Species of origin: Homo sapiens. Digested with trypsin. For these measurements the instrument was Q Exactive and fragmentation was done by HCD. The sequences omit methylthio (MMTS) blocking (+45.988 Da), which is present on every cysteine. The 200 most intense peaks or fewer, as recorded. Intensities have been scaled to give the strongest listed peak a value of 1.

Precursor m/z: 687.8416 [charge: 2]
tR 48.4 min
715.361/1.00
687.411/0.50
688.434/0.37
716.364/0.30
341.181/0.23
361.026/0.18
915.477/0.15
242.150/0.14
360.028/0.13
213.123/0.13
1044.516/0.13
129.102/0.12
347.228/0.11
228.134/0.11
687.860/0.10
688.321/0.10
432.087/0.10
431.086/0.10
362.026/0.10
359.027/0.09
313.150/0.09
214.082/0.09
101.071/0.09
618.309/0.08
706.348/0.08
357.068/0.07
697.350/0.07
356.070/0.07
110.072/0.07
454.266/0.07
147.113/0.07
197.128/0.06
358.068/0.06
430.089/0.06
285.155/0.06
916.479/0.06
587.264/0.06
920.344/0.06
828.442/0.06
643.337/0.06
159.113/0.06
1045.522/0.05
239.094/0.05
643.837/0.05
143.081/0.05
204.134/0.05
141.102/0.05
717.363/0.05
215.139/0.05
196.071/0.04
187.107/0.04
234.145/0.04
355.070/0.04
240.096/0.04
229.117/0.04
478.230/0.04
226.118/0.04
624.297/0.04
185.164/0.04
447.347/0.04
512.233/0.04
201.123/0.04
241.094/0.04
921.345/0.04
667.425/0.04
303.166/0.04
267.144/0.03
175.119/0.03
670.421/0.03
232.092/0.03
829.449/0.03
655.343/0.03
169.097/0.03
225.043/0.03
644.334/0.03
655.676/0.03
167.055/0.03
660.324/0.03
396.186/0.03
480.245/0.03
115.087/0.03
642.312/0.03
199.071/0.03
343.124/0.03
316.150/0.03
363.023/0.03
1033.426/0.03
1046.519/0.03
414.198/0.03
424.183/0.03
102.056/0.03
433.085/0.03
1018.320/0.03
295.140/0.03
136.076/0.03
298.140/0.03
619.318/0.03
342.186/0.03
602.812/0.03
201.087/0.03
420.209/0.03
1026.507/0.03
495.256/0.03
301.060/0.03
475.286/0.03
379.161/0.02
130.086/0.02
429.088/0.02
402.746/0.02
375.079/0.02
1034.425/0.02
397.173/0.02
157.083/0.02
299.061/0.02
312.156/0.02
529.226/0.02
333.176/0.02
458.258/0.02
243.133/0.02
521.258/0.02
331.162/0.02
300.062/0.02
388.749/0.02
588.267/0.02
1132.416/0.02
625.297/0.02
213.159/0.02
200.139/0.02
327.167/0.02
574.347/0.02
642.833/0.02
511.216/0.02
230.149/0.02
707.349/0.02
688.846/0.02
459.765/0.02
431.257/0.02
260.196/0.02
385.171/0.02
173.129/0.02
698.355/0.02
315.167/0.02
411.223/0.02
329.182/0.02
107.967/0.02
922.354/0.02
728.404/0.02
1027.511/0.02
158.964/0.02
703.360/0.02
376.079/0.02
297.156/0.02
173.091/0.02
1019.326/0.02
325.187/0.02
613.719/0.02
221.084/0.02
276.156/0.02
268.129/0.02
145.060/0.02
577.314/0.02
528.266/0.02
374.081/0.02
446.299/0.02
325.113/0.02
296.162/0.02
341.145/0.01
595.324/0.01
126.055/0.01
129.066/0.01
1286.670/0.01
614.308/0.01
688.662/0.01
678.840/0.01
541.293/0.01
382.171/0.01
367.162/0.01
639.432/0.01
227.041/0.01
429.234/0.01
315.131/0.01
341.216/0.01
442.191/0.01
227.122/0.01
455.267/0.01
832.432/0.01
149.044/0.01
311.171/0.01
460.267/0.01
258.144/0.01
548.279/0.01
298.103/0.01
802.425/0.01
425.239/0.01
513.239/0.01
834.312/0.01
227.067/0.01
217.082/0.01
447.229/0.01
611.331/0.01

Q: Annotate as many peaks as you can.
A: 715.36 y7, 716.36 y7 13C, 915.48 y9, 1044.52 y10, 129.10 y1-H2O, 313.15 b4-H2O, 214.08 b3-H2O, 618.31 y6, 697.35 y7-H2O, 147.11 y1, 916.48 y9 13C, 828.44 y8, 1045.52 y10 13C, 204.13 y2, 717.36 y7 13C2, 187.11 y2-NH3, 512.23 int(PPTSE), 303.17 a4, 232.09 b3, 829.45 y8 13C, 660.32 b7, 642.31 b7-H2O, 316.15 y3-NH3, 1046.52 y10 13C2, 102.06 E immonium, 619.32 y6 13C, 420.21 y4, 1026.51 y10-H2O, 130.09 y1-NH3, 529.23 b6-H2O, 333.18 y3, 521.26 y5, 331.16 b4, 698.36 y7-H2O 13C, 315.17 y3-H2O, 1027.51 y10-H2O 13C, 145.06 b2, 296.16 int(PPT), 678.84 p-H2O^2, 429.23 int(VESL), 442.19 b5-H2O, 513.24 int(PPTSE) 13C

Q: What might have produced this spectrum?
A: GSSVESLPPTSEGK (prob. 99%)

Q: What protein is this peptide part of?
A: Mitogen-activated protein kinase kinase kinase 7 (MAP3K7, O43318), residues 373 to 386.

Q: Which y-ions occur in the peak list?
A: y1, y2, y3, y4, y5, y6, y7, y8, y9 and y10.